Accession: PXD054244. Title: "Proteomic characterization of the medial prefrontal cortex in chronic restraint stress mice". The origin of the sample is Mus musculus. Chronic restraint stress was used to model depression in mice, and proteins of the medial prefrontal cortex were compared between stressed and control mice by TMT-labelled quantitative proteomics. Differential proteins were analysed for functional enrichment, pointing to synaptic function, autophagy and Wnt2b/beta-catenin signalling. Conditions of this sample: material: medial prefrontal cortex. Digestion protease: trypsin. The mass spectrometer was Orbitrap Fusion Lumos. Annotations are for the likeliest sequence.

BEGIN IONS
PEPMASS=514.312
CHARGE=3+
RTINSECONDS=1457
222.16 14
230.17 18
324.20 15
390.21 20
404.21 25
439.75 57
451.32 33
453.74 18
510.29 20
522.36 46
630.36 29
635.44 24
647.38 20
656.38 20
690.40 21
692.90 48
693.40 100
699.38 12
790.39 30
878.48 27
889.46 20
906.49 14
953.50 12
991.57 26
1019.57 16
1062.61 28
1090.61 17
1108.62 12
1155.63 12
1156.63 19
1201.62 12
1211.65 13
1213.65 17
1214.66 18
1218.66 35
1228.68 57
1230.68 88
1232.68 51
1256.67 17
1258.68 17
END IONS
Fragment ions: 451.32 [y1 +K(+304.21)]; 522.36 [y2 +A]; 635.44 [y3 +L]; 647.38 [b3 +(+304.21)-RGE]; 324.20 [b3^2+]; 404.21 [b4^2+ +C(+57.02)]; 906.49 [b5 +V]; 453.74 [b5^2+]; 1019.57 [b6 +L]; 510.29 [b6^2+]; 1090.61 [b7 +A]; 1062.61 [y7-H2O]; 630.36 [b3-NH3]; 790.39 [b4-NH3]; 889.46 [b5-NH3]
Peptide call: (+304.21)-RGEC(+57.02)VLAK(+304.21) [99%]
Modifications: a TMTpro tag on the N-terminus, carbamidomethylation on C4 and a TMTpro tag on K8; Molecular formula: C54[13C]14H119N15[15N]4O18S; Intensity explained: 32%; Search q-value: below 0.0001; Organism: Mus musculus; Neutral mass: 1539.914 Da; Residues the ladder does not order: R1-E3